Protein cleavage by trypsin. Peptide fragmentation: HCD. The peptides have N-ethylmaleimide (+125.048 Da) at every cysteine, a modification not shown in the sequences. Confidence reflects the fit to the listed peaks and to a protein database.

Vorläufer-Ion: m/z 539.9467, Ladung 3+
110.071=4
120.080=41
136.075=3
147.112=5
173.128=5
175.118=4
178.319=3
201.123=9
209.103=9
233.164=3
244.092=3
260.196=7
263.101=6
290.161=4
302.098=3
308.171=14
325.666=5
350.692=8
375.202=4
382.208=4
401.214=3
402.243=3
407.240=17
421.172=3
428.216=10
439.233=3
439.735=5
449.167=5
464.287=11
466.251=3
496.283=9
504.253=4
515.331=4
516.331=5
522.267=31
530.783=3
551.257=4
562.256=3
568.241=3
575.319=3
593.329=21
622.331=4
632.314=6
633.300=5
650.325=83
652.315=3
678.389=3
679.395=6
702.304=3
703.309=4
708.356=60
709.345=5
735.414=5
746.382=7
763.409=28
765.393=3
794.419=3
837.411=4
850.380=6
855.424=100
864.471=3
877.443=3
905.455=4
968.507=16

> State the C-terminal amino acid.
Lysine (K).

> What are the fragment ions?
y1 +K	147.112
y2 +L	260.196
y4 +GF	464.287
y5 +E	593.329
y6 +D	708.356
y7 +F	855.424
y7^2+	428.216
y8 +L	968.507
b2 +HA	209.103
b3 +V	308.171
b4 +V	407.240
b5 +D	522.267
b6 +Q	650.325
b6^2+	325.666
b7 +L	763.409
b7^2+	382.208
y5-H2O	575.319
y7-H2O	837.411
b3-H2O	290.161
b5-H2O	504.253
b6-H2O	632.314
b6-NH3	633.300
b7-NH3	746.382
a6	622.331
a7	735.414
internal DQ	244.092
internal FD	263.101
internal DEG	302.098
internal FDEG	449.167
immonium H	110.071
immonium F	120.080

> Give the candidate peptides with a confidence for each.
HAVVDQLFDEGFLK (99%)